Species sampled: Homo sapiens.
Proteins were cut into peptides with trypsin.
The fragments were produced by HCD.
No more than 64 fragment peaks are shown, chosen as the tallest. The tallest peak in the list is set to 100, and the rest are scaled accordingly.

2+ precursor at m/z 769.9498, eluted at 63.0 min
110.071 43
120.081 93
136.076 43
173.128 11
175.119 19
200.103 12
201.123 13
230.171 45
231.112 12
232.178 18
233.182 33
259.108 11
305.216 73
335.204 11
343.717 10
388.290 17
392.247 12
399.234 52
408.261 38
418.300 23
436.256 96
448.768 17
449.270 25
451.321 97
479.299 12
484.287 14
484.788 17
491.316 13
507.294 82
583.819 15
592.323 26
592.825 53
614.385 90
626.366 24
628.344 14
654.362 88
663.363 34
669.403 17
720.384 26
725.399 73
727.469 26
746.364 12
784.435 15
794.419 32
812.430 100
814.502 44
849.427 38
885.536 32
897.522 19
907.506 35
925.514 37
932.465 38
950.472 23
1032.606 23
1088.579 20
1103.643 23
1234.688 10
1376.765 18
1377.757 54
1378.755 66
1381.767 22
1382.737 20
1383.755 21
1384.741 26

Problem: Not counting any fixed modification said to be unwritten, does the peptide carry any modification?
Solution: Yes (a TMTpro tag on the N-terminus and a TMTpro tag on K8).

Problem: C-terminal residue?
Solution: Lysine [K].

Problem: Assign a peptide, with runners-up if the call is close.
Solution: (+304.21)-MAFASIYK(+304.21) (confidence 0.99)

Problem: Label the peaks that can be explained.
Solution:
451.32,y1
614.39,y2
727.47,y3
814.50,y4
885.54,y5
1032.61,y6
1103.64,y7
436.26,b1
507.29,b2
654.36,b3
725.40,b4
812.43,b5
925.51,b6
1088.58,b7
794.42,b5-H2O
907.51,b6-H2O
408.26,a1
479.30,a2
626.37,a3
784.44,a5
897.52,a6
173.13,int SI-CO
201.12,int SI
120.08,Imm-F
136.08,Imm-Y
305.22,cleaved tag

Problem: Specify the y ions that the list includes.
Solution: y1, y2, y3, y4, y5, y6 and y7.